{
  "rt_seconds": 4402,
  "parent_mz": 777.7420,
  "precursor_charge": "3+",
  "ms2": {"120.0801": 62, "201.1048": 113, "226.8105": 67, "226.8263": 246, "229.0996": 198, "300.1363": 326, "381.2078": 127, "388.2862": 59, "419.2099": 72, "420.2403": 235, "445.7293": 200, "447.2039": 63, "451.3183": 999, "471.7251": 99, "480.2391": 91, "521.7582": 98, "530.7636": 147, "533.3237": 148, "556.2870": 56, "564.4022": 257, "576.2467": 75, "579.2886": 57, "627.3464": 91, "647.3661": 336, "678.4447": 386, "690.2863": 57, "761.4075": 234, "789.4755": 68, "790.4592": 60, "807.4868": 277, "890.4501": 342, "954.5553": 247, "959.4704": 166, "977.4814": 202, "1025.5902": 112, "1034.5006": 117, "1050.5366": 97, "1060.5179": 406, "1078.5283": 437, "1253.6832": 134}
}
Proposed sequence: (tmtpro)-DLNNESTPMAFENIK(tmtpro), probability 99%
Monoisotopic mass: 2330.2073 Da | Explained intensity: 81% | Bond coverage: 13 of 14 | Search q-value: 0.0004 | Measured neutral mass: 2330.204 Da
Ion assignments:
imm F	120.0801
PM-28 internal	201.1048
PM internal	229.0996
PMA internal	300.1363
b1	420.2403
PMAF internal	447.2039
y1	451.3183
b2	533.3237
y2	564.4022
PMAFE internal	576.2467
y8(2+)	627.3464
b3	647.3661
y3	678.4447
PMAFEN internal	690.2863
b4	761.4075
y4-18	789.4755
y4-17	790.4592
y4	807.4868
b5	890.4501
y5	954.5553
b6-18	959.4704
b6	977.4814
y6	1025.5902
a7	1050.5366
b7-18	1060.5179
b7	1078.5283
y8	1253.6832

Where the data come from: Digested with trypsin. The instrument was Orbitrap Fusion Lumos.